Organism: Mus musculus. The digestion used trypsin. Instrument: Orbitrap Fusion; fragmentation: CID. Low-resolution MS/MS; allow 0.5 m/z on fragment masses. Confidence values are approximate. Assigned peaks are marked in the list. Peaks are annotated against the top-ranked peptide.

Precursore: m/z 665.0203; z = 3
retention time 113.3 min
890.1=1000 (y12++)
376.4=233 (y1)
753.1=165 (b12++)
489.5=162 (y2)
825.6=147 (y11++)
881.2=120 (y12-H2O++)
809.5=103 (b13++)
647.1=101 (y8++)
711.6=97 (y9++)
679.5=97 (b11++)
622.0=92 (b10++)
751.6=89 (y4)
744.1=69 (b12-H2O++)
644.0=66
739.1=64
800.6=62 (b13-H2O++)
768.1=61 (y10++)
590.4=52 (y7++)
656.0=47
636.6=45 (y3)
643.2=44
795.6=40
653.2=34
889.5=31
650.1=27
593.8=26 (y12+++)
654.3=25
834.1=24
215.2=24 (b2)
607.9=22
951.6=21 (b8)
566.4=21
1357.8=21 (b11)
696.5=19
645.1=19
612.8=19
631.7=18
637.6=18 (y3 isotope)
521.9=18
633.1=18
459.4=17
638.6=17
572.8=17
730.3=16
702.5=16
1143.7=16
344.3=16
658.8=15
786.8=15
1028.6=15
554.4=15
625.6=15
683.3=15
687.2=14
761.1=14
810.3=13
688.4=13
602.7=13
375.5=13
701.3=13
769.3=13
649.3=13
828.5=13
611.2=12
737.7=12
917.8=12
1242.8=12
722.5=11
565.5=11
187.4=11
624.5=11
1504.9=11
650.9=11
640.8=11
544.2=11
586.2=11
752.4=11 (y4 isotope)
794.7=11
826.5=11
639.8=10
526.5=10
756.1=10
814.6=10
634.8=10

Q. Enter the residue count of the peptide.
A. 14 residues long.

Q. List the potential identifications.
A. TIEDLELHYQDFIK(+229.16)
How sure: 0.99
Alternative assignments: n/a

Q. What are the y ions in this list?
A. y1, y2, y3, y4, y7, y8, y9, y10, y11 and y12.

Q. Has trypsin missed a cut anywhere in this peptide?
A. None present.

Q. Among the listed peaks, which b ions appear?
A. b2, b8, b10, b11, b12 and b13.

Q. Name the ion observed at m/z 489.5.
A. The ion y2 gives the peak at m/z 489.5; it corresponds to the last 2 residues (IK), charge 1+.